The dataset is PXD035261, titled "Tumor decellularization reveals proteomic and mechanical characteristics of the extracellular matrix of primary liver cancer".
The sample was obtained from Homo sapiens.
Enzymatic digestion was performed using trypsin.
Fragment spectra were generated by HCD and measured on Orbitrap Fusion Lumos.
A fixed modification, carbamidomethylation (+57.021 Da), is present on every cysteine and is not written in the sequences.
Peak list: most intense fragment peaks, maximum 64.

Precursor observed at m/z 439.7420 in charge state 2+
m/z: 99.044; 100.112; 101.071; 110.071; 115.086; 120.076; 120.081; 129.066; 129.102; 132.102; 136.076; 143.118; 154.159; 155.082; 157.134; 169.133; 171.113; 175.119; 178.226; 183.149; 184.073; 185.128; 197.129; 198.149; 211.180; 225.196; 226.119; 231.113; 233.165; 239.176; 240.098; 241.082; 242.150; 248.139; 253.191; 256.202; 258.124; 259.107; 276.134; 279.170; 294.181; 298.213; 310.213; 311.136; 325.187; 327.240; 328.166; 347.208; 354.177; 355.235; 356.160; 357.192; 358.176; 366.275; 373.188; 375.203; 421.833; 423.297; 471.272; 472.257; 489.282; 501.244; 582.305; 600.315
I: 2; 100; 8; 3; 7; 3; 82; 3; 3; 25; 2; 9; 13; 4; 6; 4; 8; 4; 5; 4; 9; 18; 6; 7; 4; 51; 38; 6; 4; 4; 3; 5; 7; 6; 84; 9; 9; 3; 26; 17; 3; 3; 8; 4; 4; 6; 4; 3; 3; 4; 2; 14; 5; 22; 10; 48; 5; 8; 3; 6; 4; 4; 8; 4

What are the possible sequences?
QFVPQFI (95%)

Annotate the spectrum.
120.081 = F immonium | 375.203 = b3 | 276.134 = b2 | 132.102 = y1 | 279.170 = y2 | 357.192 = b3-H2O | 373.188 = internal-PQF | 258.124 = b2-H2O | 582.305 = b5-H2O | 101.071 = a1 | 472.257 = b4 | 248.139 = a2 | 358.176 = b3-NH3 | 325.187 = internal-VPQ | 600.315 = b5 | 347.208 = a3 | 259.107 = b2-NH3

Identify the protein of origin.
Collagen alpha-2(VI) chain (COL6A2, P12110), residues 72 to 78.

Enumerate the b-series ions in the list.
b2, b3, b4 and b5.

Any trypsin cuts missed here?
Missed sites: 0.